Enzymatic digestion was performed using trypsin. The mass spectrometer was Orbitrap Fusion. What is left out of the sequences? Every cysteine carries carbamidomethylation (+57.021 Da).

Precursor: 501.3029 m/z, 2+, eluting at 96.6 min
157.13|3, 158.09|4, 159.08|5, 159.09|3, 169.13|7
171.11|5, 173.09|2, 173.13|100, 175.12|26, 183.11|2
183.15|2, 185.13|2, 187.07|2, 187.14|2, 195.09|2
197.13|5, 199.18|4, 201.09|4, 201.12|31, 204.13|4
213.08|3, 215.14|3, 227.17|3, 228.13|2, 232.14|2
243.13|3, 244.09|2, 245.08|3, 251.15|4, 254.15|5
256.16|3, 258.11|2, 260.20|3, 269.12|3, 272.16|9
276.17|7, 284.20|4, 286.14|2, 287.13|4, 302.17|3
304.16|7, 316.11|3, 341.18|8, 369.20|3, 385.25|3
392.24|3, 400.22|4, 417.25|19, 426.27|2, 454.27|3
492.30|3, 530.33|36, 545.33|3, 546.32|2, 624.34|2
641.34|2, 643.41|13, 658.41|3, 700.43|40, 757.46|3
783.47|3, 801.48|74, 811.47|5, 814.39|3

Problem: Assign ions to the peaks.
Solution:
y1: 175.12
y2: 304.16
y3: 417.25
y4: 530.33
y5: 643.41
y6: 700.43
y7: 801.48
b2: 201.12
b3: 302.17
y1-NH3: 158.09
y2-NH3: 287.13
y3-NH3: 400.22
y7-H2O: 783.47
y7-H2O(2+): 392.24
b2-H2O: 183.11
b4-H2O: 341.18
b5-H2O: 454.27
a2: 173.13
parent-H2O(2+): 492.30
TG internal: 159.08
GL internal: 171.11
LT-CO internal: 187.14
LT-H2O internal: 197.13
LL-CO internal: 199.18
LT internal: 215.14
LL internal: 227.17
LE internal: 243.13
LTG-H2O internal: 254.15
LTG internal: 272.16
GLL internal: 284.20
LTGL internal: 385.25

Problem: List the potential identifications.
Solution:
1. SLTGLLLER: 99%

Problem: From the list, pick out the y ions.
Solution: y1, y2, y3, y4, y5, y6 and y7.